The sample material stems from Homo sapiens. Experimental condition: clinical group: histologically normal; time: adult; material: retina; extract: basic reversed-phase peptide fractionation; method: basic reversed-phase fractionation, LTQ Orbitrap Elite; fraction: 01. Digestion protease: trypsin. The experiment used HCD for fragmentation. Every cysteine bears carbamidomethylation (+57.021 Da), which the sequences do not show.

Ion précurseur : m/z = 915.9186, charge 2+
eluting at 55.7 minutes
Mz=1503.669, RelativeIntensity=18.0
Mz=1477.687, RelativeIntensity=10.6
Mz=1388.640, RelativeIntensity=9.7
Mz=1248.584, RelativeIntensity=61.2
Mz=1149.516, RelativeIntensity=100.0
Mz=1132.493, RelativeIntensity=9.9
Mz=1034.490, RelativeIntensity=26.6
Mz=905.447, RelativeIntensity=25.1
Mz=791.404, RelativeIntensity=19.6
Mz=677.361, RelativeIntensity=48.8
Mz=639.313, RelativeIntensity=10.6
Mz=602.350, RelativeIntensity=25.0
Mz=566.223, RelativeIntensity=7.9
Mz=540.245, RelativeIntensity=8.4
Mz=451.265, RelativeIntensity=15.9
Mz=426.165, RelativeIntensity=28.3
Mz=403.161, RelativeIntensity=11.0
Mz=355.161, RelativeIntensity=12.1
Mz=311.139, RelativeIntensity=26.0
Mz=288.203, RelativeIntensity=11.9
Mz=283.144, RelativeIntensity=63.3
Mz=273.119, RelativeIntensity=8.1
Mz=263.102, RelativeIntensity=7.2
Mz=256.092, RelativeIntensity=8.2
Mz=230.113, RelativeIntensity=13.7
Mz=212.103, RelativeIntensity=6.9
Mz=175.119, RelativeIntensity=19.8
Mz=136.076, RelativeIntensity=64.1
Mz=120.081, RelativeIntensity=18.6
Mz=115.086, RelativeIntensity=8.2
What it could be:
1. YFDR[Deamidated]VDENNPEYLR, probability 99%
Mods: citrullination on R4; Formula: C81H115N21O28; Matched intensity: 85%; Bonds covered: 11 of 13; Protein match: Alpha-adducin (ADD1, P35611); Location: 24-37; Organism: Homo sapiens
Matched peaks: immonium F at 120.08, immonium Y at 136.08, y1 at 175.12, internal NP at 212.10, internal FD at 263.10, internal DR[Deamidated] at 273.12, a2 at 283.14, y2 at 288.20, b2 at 311.14, b3 at 426.17, y3 at 451.27, b4-NH3 at 566.22, y5 at 677.36, y6 at 791.40, y7 at 905.45, y8 at 1034.49, y9-NH3 at 1132.49, y9 at 1149.52, y10 at 1248.58, y11-NH3 at 1388.64, y12-NH3 at 1503.67